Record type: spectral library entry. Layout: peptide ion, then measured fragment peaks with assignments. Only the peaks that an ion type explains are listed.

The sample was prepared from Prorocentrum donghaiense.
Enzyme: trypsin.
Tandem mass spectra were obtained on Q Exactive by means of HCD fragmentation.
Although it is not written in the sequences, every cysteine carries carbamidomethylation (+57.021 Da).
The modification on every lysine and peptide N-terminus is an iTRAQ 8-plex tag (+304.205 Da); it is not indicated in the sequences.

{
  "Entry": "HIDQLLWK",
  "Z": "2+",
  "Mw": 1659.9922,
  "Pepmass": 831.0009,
  "mzs": [101.071, 110.071, 159.091, 305.209, 357.177, 399.721, 414.272, 442.266, 451.313, 456.259, 555.350, 637.394, 670.378, 750.475, 770.436, 798.434, 883.516, 911.526, 991.615, 1024.600, 1106.645, 1182.681, 1210.669],
  "intensities": [202, 809, 266, 478, 73, 174, 348, 970, 999, 84, 257, 409, 487, 218, 74, 193, 71, 300, 64, 415, 87, 66, 52],
  "ann": ["Q immonium", "H immonium", "W immonium", "whole tag", "IDQ internal", "b4++", "a1", "b1", "y1", "b5++", "b2", "y2", "b3", "y3", "a4", "b4", "a5", "b5", "y5", "b6", "y6", "a7", "b7"]
}
How sure: firm

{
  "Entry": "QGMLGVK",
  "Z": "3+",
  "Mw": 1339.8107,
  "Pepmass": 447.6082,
  "mzs": [101.071, 104.053, 305.208, 433.266, 451.314, 490.289, 550.381, 593.334, 607.404, 621.329, 720.485, 734.410, 791.432],
  "intensities": [101, 339, 192, 285, 967, 999, 134, 270, 320, 407, 33, 81, 128],
  "ann": ["Q immonium", "M immonium", "whole tag", "b1", "y1", "b2", "y2", "a3", "y3", "b3", "y4", "b4", "b5"]
}
How sure: firm

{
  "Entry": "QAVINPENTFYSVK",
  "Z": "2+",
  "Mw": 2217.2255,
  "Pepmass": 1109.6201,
  "mzs": [136.076, 212.103, 216.099, 227.103, 305.211, 341.146, 405.274, 433.268, 442.192, 451.316, 476.312, 504.306, 550.388, 575.380, 603.374, 637.418, 716.460, 800.479, 802.504, 830.499, 947.548, 1056.584, 1170.631, 1388.736, 1502.769, 1615.863],
  "intensities": [34, 27, 24, 28, 240, 171, 86, 999, 47, 585, 185, 851, 145, 217, 880, 260, 418, 118, 34, 667, 37, 35, 30, 176, 79, 35],
  "ann": ["Y immonium", "NP internal", "NT internal", "PE internal", "whole tag", "NPE internal", "a1", "b1", "PENT internal", "y1", "a2", "b2", "y2", "a3", "b3", "y3", "b4", "y4", "a5", "b5", "y5", "b7", "b8", "y9", "y10", "y11"]
}
How sure: firm